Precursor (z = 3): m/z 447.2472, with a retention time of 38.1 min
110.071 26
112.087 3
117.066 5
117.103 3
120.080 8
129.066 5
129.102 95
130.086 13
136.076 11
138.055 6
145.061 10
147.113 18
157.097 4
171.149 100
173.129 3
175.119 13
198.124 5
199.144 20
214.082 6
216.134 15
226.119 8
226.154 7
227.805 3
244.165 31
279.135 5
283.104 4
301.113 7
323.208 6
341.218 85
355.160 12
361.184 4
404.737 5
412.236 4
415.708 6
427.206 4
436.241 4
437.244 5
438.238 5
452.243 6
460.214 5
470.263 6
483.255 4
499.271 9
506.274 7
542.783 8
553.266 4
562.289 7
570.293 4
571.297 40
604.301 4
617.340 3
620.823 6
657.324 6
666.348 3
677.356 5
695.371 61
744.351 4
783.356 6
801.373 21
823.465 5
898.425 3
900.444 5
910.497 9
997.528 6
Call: VVGSSSKPQEPPK, 99%
Modifications: none | Chemical formula: C58H98N16O20 | Monoisotopic mass: 1338.7143 Da | Backbone bonds with an ion: 11 of 12 | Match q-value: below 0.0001 | Source protein: DNA repair protein XRCC1 (Xrcc1, Q60596) | Residues: 233-245 | Organism: Mus musculus
Explained peaks: int GS-CO at 117.07; y1-H2O at 129.10; y1-NH3 at 130.09; int GS at 145.06; y1 at 147.11; int VG at 157.10; a2 at 171.15; int PQ-CO at 198.12; b2 at 199.14; int SK at 216.13; int PQ at 226.12; y2-H2O at 226.15; y2 at 244.17; y3-H2O at 323.21; y3 at 341.22; int PQE at 355.16; y7++ at 412.24; y4 at 470.26; int KPQE at 483.26; y9++ at 499.27; y10++ at 542.78; y11-H2O++ at 562.29; y11++ at 571.30; y12++ at 620.82; y6-H2O at 677.36; y6 at 695.37; y7 at 823.47; y8 at 910.50; y9 at 997.53

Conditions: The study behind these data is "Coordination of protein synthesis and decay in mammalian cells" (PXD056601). Origin (species): Mus musculus. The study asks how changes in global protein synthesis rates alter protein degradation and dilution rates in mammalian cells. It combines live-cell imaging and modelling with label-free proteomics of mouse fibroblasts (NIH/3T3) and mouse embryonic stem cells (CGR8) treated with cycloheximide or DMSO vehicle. The protease here was trypsin. The instrument in this experiment was Orbitrap Exploris 480; ions were fragmented by HCD.